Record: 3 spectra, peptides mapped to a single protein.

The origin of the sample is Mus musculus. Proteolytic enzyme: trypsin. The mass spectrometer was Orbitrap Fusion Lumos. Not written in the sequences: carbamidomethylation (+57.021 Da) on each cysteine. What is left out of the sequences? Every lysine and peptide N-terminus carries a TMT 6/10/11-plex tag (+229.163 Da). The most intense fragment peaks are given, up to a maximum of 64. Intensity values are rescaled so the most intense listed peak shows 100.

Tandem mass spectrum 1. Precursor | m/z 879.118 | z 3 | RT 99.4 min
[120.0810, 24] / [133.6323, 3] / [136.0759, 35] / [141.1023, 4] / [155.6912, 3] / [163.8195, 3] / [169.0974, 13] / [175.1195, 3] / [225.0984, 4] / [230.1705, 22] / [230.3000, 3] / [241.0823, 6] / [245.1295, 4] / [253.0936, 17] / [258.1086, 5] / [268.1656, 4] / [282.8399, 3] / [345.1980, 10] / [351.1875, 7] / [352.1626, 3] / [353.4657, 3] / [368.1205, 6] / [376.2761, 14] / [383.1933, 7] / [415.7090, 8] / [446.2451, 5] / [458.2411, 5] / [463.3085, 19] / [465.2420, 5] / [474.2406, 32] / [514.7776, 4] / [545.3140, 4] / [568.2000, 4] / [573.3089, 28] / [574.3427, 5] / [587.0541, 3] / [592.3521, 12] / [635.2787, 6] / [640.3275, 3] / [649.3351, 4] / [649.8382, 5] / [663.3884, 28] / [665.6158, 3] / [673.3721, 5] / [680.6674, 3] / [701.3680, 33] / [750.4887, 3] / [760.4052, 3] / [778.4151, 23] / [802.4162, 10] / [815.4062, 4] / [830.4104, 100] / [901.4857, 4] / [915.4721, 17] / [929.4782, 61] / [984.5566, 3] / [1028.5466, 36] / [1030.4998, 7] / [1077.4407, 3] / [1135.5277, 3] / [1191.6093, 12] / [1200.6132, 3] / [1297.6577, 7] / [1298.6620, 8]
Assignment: DEVQEVVYFPAVDHDAESK [secure, 99%]
Ions assigned: {"120.0810": "imm F", "136.0759": "imm Y", "141.1023": "PA-CO internal", "169.0974": "PA internal", "225.0984": "DH-CO internal", "230.1705": "intact tag", "245.1295": "FP internal", "253.0936": "DH internal", "258.1086": "QE internal", "268.1656": "PAV internal", "345.1980": "b1", "352.1626": "VDH internal", "368.1205": "DHD internal", "376.2761": "y1", "383.1933": "PAVD internal", "446.2451": "a2", "458.2411": "y6 2+", "463.3085": "y2", "474.2406": "b2", "545.3140": "a3", "573.3089": "b3", "574.3427": "y3-H2O", "592.3521": "y3", "635.2787": "PAVDHD internal", "640.3275": "y10-H2O 2+", "649.3351": "y10 2+", "649.8382": "y10 2+ M+1", "663.3884": "y4", "673.3721": "a4", "701.3680": "b4", "760.4052": "y5-H2O", "778.4151": "y5", "802.4162": "a5", "830.4104": "b5", "901.4857": "a6", "915.4721": "y6", "929.4782": "b6", "1028.5466": "b7", "1030.4998": "y7", "1191.6093": "b8", "1200.6132": "y9", "1297.6577": "y10", "1298.6620": "y10 M+1"}

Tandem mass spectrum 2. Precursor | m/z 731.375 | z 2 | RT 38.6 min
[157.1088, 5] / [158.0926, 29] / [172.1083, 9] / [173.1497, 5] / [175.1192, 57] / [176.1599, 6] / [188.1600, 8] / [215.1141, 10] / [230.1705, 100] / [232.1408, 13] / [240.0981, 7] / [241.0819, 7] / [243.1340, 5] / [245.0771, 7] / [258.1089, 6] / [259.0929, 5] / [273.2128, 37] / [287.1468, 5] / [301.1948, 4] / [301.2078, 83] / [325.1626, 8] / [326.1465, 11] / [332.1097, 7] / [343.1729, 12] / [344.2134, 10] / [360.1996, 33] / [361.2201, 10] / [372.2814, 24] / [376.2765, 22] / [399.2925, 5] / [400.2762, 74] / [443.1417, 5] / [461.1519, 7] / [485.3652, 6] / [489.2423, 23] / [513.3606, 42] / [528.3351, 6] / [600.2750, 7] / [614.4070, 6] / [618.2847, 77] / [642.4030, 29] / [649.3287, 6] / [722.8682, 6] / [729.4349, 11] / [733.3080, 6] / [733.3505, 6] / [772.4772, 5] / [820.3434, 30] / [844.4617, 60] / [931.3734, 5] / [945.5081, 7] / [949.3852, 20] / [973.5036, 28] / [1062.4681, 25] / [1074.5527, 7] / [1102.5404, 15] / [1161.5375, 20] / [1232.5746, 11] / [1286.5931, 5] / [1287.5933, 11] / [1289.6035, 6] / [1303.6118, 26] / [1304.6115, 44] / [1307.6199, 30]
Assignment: AVIESDEEQGR [secure, 99%]
Ions assigned: {"157.1088": "y1-H2O", "158.0926": "y1-NH3", "175.1192": "y1", "215.1141": "y2-NH3", "230.1705": "intact tag", "232.1408": "y2", "240.0981": "EQ-H2O internal", "241.0819": "EE-H2O internal", "243.1340": "IE internal", "245.0771": "DE internal", "258.1089": "EQ internal", "259.0929": "EE internal", "273.2128": "a1", "301.2078": "b1", "332.1097": "ESD internal", "343.1729": "y3-NH3", "360.1996": "y3", "372.2814": "a2", "400.2762": "b2", "461.1519": "ESDE internal", "485.3652": "a3", "489.2423": "y4", "513.3606": "b3", "600.2750": "y5-H2O", "614.4070": "a4", "618.2847": "y5", "642.4030": "b4", "729.4349": "b5", "733.3080": "y6", "820.3434": "y7", "844.4617": "b6", "931.3734": "y8-H2O", "945.5081": "a7", "949.3852": "y8", "973.5036": "b7", "1062.4681": "y9", "1074.5527": "a8", "1102.5404": "b8", "1161.5375": "y10"}

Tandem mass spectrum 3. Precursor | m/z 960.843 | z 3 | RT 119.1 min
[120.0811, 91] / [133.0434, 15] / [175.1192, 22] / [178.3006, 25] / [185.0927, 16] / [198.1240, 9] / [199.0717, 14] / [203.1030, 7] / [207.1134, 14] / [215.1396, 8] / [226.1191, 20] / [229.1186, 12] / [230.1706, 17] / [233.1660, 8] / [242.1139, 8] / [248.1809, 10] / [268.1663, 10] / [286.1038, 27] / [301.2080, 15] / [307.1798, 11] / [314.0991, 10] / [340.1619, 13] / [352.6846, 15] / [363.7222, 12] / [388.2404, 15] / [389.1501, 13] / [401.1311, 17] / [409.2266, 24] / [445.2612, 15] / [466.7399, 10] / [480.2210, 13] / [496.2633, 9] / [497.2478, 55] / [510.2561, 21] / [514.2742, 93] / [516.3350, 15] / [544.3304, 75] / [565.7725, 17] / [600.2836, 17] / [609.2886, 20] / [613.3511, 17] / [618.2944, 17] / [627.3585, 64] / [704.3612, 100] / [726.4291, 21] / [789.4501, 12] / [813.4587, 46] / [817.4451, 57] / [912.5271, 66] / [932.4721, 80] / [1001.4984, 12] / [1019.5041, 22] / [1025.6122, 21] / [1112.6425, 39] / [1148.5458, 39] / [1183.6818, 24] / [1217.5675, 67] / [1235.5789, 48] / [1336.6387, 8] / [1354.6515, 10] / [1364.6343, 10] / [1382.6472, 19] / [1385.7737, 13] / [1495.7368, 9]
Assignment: ASGVCIDSESFLTTASIVSVLPQNR [secure, 99%]
Ions assigned: {"120.0811": "imm F", "133.0434": "imm C(cam)", "175.1192": "y1", "185.0927": "TT-H2O internal", "198.1240": "PQ-CO internal", "203.1030": "TT internal", "215.1396": "LT internal", "226.1191": "PQ internal", "229.1186": "ID internal", "230.1706": "intact tag", "301.2080": "b1", "340.1619": "PQN internal", "388.2404": "b2", "389.1501": "CID internal", "445.2612": "b3", "496.2633": "y4-H2O", "497.2478": "y4-NH3", "514.2742": "y4", "516.3350": "a4", "544.3304": "b4", "627.3585": "y5", "704.3612": "b5", "726.4291": "y6", "789.4501": "a6", "813.4587": "y7", "817.4451": "b6", "912.5271": "y8", "932.4721": "b7", "1001.4984": "b8-H2O", "1019.5041": "b8", "1025.6122": "y9", "1112.6425": "y10", "1148.5458": "b9", "1183.6818": "y11", "1217.5675": "b10-H2O", "1235.5789": "b10", "1354.6515": "a11", "1364.6343": "b11-H2O", "1382.6472": "b11", "1385.7737": "y13", "1495.7368": "b12"}

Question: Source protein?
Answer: Secernin-1 (Scrn1, Q9CZC8).

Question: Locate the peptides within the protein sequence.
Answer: DEVQEVVYFPAVDHDAESK (33-51), ASGVCIDSESFLTTASIVSVLPQNR (262-286), AVIESDEEQGR (356-366).

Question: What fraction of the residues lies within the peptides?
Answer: Sequence coverage is 13% (55 of 414 residues).